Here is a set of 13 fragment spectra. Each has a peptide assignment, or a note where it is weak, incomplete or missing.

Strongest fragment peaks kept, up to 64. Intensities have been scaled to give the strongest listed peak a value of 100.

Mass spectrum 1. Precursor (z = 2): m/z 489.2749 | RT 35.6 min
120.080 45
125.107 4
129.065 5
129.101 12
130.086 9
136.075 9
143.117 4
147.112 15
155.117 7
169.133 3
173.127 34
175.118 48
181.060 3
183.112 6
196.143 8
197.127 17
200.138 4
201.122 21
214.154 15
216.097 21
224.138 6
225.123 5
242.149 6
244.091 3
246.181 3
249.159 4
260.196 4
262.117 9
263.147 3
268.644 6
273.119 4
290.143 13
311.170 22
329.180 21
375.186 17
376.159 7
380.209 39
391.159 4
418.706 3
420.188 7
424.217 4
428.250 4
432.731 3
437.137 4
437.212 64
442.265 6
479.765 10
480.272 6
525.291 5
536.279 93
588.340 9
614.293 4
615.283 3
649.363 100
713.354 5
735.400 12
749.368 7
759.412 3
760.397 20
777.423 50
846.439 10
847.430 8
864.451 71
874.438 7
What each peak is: 175.118 y1 +R, 290.143 y2 +D, 437.212 y3 +F, 536.279 y4 +V, 268.644 y4^2, 649.363 y5 +L, 777.423 y6 +Q, 864.451 y7 +S, 432.731 y7^2, 201.122 b2 +LS, 329.180 b3 +Q, 442.265 b4 +L, 273.119 y2-NH3, 420.188 y3-NH3, 759.412 y6-H2O, 760.397 y6-NH3, 380.209 y6-H2O^2, 846.439 y7-H2O, 847.430 y7-NH3, 424.217 y7-NH3^2, 183.112 b2-H2O, 311.170 b3-H2O, 173.127 a2, 214.154 int(QL-CO), 216.097 int(SQ), 242.149 int(QL), 428.250 int(SQLV), 120.080 imm. F
Ranked matches:
1. LSQLVFDR | very strong
Molecular formula: C44H72N12O13 | Calculated monoisotopic mass: 976.5342 Da | Mass error: +1.1 ppm

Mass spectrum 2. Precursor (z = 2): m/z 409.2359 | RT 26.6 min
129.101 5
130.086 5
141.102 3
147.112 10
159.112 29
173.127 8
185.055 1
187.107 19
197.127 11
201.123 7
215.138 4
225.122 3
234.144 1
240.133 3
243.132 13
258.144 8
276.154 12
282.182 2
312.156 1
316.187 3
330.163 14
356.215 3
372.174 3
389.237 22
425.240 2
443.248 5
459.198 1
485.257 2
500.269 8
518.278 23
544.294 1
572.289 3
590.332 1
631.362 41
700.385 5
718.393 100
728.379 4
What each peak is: 147.112 y1 +K, 276.154 y2 +E, 389.237 y3 +L, 518.278 y4 +E, 631.362 y5 +I, 316.187 y5^2, 718.393 y6 +S, 187.107 b2 +VS, 129.101 y1-H2O, 130.086 y1-NH3, 258.144 y2-H2O, 500.269 y4-H2O, 700.385 y6-H2O, 282.182 b3-H2O, 159.112 a2, 173.127 int(SI-CO), 201.123 int(SI), 215.138 int(IE-CO), 225.122 int(IE-H2O), 243.132 int(IE), 312.156 int(SIE-H2O), 330.163 int(SIE), 356.215 int(IEL), 372.174 int(ELE), 443.248 int(SIEL), 485.257 int(IELE)
Ranked matches:
1. VSIELEK | very strong
Molecular formula: C36H64N8O13 | Calculated monoisotopic mass: 816.4593 Da | Mass error: -2.5 ppm

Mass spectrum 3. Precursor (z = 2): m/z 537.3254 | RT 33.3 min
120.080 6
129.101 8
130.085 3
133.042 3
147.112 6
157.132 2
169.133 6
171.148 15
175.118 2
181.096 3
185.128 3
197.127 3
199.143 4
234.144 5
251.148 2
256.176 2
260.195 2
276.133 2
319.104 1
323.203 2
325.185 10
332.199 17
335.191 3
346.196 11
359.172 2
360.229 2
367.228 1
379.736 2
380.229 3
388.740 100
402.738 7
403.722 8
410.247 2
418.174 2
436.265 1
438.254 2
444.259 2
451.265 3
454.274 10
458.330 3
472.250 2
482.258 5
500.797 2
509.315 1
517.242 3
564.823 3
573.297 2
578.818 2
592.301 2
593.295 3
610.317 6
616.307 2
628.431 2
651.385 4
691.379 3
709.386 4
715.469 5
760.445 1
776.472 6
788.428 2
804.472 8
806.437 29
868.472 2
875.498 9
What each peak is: 147.112 y1 +K, 260.195 y2 +I, 458.330 y4 +VV, 628.431 y6 +AV, 715.469 y7 +S, 875.498 y8 +C(cam), 438.254 y8^2, 199.143 b2 +VV, 359.172 b3 +C(cam), 517.242 b5 +SA, 616.307 b6 +V, 129.101 y1-H2O, 130.085 y1-NH3, 171.148 a2, 133.042 imm. C(cam)
Ranked matches:
1. VVC(cam)SAVVVIK | very strong
Molecular formula: C48H88N12O13S | Calculated monoisotopic mass: 1072.6315 Da | Mass error: +4.5 ppm

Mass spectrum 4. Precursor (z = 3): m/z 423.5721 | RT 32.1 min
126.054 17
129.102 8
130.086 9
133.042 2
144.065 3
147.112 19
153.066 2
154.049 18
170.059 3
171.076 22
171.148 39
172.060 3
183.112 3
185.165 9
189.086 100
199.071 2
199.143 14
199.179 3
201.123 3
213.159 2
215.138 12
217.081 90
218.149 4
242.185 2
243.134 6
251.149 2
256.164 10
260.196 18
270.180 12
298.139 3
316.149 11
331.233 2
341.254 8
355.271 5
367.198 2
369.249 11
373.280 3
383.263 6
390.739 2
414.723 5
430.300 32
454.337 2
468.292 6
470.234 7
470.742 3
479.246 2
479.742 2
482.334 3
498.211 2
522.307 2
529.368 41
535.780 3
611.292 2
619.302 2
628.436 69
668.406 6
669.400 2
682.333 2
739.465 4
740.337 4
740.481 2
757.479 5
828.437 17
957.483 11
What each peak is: 147.112 y1 +K, 218.149 y2 +A, 331.233 y3 +L, 468.292 y4 +H, 668.406 y6 +SI, 828.437 y7 +C(cam), 414.723 y7^2, 957.483 y8 +E, 479.246 y8^2, 535.780 y9^2 +I, 199.143 b2 +VV, 129.102 y1-H2O, 130.086 y1-NH3, 201.123 y2-NH3, 470.234 y8-H2O^2, 171.148 a2, 498.211 int(C(cam)SIH), 133.042 imm. C(cam)
Ranked matches:
1. VVIEC(cam)SIHLAK | very strong
Molecular formula: C56H97N15O16S | Calculated monoisotopic mass: 1267.6958 Da | Mass error: -1.1 ppm

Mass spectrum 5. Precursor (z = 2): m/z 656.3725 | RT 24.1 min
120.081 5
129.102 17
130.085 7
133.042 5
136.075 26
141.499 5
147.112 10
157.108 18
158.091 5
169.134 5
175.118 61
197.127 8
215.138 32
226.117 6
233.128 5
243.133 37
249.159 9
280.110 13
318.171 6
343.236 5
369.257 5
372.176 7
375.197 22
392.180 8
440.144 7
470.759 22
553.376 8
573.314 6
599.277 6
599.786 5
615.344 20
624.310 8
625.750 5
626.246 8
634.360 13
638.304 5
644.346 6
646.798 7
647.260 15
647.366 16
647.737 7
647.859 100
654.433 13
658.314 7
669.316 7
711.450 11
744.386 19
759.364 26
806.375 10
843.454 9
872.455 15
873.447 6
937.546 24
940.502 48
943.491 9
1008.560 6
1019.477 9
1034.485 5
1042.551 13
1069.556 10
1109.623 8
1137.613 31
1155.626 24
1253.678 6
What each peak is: 175.118 y1 +R, 375.197 y3 +AE, 658.314 y6 +GPE, 759.364 y7 +T, 872.455 y8 +L, 943.491 y9 +A, 1042.551 y10 +V, 1155.626 y11 +I, 369.257 b3 +RIV, 553.376 b5 +AL, 654.433 b6 +T, 711.450 b7 +G, 937.546 b9 +PE, 1137.613 b11 +AE, 157.108 y1-H2O, 158.091 y1-NH3, 1109.623 a11, 647.366 precursor-H2O^2, 647.859 precursor-NH3^2, 197.127 int(LT-H2O), 215.138 int(LT)
Ranked matches:
1. RIVALTGPEAER | very strong
Molecular formula: C56H98N18O18 | Calculated monoisotopic mass: 1310.7306 Da | Mass error: -0.2 ppm

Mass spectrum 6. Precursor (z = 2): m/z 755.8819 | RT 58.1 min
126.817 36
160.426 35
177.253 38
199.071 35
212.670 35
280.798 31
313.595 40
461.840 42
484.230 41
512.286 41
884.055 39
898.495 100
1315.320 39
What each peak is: 898.495 y8, 484.230 b4
Ranked matches:
1. (ac)-MNPVEPADLVDIR | weak

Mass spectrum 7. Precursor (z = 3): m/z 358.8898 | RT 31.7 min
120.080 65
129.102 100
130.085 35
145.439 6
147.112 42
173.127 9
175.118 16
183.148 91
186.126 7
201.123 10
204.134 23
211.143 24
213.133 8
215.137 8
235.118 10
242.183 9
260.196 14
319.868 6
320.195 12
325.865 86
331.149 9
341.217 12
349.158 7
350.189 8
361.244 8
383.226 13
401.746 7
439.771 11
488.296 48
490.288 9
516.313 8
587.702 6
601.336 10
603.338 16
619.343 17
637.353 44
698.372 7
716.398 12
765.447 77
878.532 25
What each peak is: 147.112 y1 +K, 260.196 y2 +I, 361.244 y3 +T, 490.288 y4 +E, 637.353 y5 +F, 765.447 y6 +K, 383.226 y6^2, 878.532 y7 +I, 439.771 y7^2, 488.296 y8^2 +P, 325.865 y8^3, 129.102 y1-H2O, 130.085 y1-NH3, 242.183 y2-H2O, 619.343 y5-H2O, 211.143 b4-NH3^2, 215.137 int(TI), 716.398 int(PIKFET), 120.080 imm. F
Ranked matches:
1. VPIKFETIK | very strong
Molecular formula: C52H87N11O13 | Calculated monoisotopic mass: 1073.6485 Da | Mass error: -0.8 ppm

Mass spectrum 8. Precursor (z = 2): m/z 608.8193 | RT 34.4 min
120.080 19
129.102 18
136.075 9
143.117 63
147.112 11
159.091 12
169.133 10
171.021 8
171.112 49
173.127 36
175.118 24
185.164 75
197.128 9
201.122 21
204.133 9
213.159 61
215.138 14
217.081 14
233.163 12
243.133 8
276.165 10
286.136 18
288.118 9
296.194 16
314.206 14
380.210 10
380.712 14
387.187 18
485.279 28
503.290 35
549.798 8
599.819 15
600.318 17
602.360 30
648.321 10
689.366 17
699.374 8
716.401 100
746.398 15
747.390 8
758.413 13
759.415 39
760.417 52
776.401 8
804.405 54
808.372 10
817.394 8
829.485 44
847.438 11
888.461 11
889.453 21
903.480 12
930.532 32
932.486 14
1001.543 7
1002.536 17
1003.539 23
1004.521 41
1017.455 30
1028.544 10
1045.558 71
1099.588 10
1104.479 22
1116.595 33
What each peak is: 147.112 y1 +K, 204.133 y2 +G, 746.398 y7, 932.486 y8 +W, 129.102 y1-H2O, 387.187 y4-NH3, 599.819 precursor-H2O^2, 600.318 precursor-NH3^2, 159.091 imm. W
Ranked matches:
1. QGVWTLQAEGK | strong
Molecular formula: C54H85N15O17 | Calculated monoisotopic mass: 1215.6248 Da | Mass error: -0.6 ppm

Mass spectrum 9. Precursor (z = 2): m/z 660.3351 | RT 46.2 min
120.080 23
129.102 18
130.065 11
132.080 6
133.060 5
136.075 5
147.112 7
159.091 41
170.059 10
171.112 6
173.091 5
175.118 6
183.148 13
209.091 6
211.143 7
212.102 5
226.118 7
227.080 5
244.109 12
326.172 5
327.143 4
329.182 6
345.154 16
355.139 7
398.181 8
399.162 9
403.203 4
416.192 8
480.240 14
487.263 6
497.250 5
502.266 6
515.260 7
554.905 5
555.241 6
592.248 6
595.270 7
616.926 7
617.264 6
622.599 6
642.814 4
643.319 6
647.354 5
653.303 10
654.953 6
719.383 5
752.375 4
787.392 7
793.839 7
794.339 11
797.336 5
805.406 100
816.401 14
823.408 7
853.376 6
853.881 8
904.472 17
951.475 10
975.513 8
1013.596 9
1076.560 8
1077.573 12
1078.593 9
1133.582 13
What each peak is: 147.112 y1 +K, 480.240 y4 +GFE, 595.270 y5 +D, 805.406 y7 +PL, 403.203 y7^2, 904.472 y8 +V, 975.513 y9 +A, 1076.560 y10 +T, 1133.582 y11 +G, 244.109 b2 +WG, 345.154 b3 +T, 416.192 b4 +A, 515.260 b5 +V, 129.102 y1-H2O, 787.392 y7-H2O, 327.143 b3-H2O, 398.181 b4-H2O, 497.250 b5-H2O, 487.263 a5, 171.112 int(AV), 173.091 int(TA), 183.148 int(PL-CO), 211.143 int(PL), 326.172 int(PLD), 329.182 int(GTAV), 120.080 imm. F, 159.091 imm. W
Ranked matches:
1. WGTAVPLDGFEK | very strong
Molecular formula: C62H90N14O18 | Calculated monoisotopic mass: 1318.6558 Da | Mass error: -0.1 ppm

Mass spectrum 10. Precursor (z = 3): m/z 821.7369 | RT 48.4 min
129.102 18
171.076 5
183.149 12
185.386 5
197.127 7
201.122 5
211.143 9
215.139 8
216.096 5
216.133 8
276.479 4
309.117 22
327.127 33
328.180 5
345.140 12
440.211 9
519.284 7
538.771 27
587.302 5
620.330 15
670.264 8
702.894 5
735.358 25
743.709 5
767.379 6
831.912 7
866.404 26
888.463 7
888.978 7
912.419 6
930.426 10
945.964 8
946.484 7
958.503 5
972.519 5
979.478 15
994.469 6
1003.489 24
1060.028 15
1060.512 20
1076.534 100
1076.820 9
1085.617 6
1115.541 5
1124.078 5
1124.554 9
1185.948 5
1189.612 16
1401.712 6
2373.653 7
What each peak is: 519.284 y5, 620.330 y6 +T, 735.358 y7 +D, 866.404 y8 +M, 979.478 y9 +L, 1076.534 y10 +P, 538.771 y10^2, 1189.612 y11 +L, 831.912 y15^2, 888.463 y16^2 +L, 945.964 y17^2 +D, 1003.489 y18^2 +D, 1060.028 y19^2 +L, 1124.078 y20^2 +Q, 345.140 b3 +ESQ, 994.469 y18-H2O^2, 1115.541 y20-NH3^2, 327.127 b3-H2O, 440.211 b4-H2O, 670.264 b6-H2O, 183.149 int(LP-CO), 211.143 int(LP), 216.096 int(SQ), 216.133 int(SK)
Ranked matches:
1. ESQLDDLEESKLPLMDTSSAVR | very strong
Molecular formula: C102H171N27O41S | Calculated monoisotopic mass: 2462.1846 Da | Mass error: +1.7 ppm

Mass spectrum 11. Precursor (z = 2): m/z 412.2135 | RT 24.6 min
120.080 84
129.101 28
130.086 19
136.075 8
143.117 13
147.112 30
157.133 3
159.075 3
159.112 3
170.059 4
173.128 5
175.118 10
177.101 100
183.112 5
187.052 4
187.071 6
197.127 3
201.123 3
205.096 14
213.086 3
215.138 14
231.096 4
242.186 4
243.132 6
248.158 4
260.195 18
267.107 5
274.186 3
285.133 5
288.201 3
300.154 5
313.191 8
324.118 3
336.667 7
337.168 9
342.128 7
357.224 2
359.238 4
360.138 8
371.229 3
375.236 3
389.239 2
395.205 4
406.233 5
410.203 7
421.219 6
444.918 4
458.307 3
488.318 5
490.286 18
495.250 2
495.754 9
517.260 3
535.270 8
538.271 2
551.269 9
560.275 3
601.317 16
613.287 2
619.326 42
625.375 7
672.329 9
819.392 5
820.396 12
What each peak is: 147.112 y1 +K, 260.195 y2 +L, 389.239 y3 +E, 490.286 y4 +T, 619.326 y5 +E, 205.096 b2 +GF, 129.101 y1-H2O, 130.086 y1-NH3, 242.186 y2-H2O, 371.229 y3-H2O, 601.317 y5-H2O, 177.101 a2, 213.086 int(ET-H2O), 215.138 int(EL-CO), 231.096 int(ET), 243.132 int(EL), 342.128 int(ETE-H2O), 360.138 int(ETE), 120.080 imm. F
Ranked matches:
1. GFETELK | very strong
Molecular formula: C37H58N8O13 | Calculated monoisotopic mass: 822.4123 Da | Mass error: +0.1 ppm

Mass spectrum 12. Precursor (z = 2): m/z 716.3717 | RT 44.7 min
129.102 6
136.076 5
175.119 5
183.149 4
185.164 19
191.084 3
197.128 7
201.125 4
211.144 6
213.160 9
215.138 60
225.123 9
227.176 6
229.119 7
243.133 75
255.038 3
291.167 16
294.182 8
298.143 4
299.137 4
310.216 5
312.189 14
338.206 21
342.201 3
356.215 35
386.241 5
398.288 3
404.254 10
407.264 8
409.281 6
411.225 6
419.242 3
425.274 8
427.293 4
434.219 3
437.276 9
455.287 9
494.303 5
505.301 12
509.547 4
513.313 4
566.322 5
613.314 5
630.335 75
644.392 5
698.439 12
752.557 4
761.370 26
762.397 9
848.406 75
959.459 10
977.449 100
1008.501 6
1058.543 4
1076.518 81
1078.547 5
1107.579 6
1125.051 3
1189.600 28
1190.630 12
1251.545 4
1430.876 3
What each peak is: 175.119 y1 +R, 434.219 y3 +QM, 630.335 y5 +PV, 761.370 y6 +M, 848.406 y7 +S, 977.449 y8 +E, 1076.518 y9 +V, 1189.600 y10 +I, 243.133 b2 +EI, 356.215 b3 +I, 455.287 b4 +V, 613.314 y5-NH3, 225.123 b2-H2O, 338.206 b3-H2O, 437.276 b4-H2O, 566.322 b5-H2O, 215.138 a2, 427.293 a4, 185.164 int(IV-CO), 197.128 int(PV), 213.160 int(IV), 227.176 int(II), 229.119 int(VE), 342.201 int(IVE)
Ranked matches:
1. EIIVESMPVQMR | very strong
Molecular formula: C61H106N16O19S2 | Calculated monoisotopic mass: 1430.7262 Da | Mass error: +1.9 ppm

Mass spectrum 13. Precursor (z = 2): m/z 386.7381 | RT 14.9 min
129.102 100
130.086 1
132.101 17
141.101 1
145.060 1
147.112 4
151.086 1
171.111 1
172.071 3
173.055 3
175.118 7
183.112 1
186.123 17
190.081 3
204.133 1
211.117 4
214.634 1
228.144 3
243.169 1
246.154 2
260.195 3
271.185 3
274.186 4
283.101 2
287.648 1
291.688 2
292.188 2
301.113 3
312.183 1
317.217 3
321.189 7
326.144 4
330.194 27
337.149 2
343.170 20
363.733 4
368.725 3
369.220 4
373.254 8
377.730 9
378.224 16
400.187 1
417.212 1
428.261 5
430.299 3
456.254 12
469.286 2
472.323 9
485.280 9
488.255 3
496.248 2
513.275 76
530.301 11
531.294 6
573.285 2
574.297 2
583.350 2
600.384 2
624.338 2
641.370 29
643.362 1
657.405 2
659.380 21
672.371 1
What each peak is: 132.101 y1 +L, 260.195 y2 +K, 317.217 y3 +G, 430.299 y4 +L, 228.144 b2 +AR, 343.170 b3 +D, 456.254 b4 +L, 513.275 b5 +G, 641.370 b6 +K, 321.189 b6^2, 243.169 y2-NH3, 211.117 b2-NH3, 326.144 b3-NH3, 496.248 b5-NH3, 624.338 b6-NH3, 312.183 b6-H2O^2, 428.261 a4, 485.280 a5, 377.730 precursor-H2O^2, 378.224 precursor-NH3^2, 171.111 int(LG), 186.123 int(GK)
Ranked matches:
1. ARDLGKL | very strong
Molecular formula: C33H61N11O10 | Calculated monoisotopic mass: 771.4603 Da | Mass error: +1.8 ppm

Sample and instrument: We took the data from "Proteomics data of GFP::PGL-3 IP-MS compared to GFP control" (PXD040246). The sample was obtained from Caenorhabditis elegans. Immunoprecipitation-mass spectrometry was used to identify protein components of PGL granules in heat-stressed Caenorhabditis elegans embryos. GFP::PGL-3 was pulled down with GFP-Trap beads from extracts of embryos grown at 26 °C and compared with a GFP-only control pull-down. Cleavage enzyme: trypsin. Fragmentation by HCD; spectra measured on Orbitrap Exploris 480.